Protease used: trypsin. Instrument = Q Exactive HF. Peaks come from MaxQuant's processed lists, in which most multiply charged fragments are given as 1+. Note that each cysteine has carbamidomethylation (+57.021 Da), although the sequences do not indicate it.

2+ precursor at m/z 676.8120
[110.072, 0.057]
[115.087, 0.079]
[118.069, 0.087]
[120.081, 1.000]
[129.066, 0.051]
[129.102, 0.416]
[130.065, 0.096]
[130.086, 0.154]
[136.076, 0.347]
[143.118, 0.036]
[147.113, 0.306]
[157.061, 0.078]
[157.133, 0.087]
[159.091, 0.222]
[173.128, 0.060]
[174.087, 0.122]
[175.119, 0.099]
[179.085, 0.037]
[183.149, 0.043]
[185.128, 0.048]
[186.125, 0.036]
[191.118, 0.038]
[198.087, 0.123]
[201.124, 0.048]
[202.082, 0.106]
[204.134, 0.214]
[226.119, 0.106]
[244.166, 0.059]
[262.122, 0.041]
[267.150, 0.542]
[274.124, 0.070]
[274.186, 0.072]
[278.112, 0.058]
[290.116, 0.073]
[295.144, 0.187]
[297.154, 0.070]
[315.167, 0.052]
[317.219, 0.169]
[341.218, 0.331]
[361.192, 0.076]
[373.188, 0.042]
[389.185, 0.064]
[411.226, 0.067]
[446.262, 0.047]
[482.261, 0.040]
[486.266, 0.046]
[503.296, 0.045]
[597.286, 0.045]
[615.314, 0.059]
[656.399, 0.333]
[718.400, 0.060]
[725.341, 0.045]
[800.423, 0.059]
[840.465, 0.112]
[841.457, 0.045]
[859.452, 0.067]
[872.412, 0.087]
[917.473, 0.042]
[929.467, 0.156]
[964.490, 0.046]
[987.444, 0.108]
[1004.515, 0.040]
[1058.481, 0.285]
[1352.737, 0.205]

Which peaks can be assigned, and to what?
147.113 y1 | 411.226 y3 | 482.261 y4 | 597.286 y5 | 725.341 y6 | 872.412 y7 | 987.444 y8 | 1058.481 y9 | 295.144 b2 | 129.102 y1-H2O | 130.086 y1-NH3 | 267.150 a2 | 120.081 immonium F | 136.076 immonium Y

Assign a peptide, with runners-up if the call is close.
FFADFQDAYTK
Reliability: 99%

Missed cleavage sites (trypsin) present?
Missed cleavages: none.

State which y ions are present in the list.
y1, y3, y4, y5, y6, y7, y8 and y9.

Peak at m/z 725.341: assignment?
m/z 725.341, ion y6, the last 6 residues (QDAYTK), charge 1+.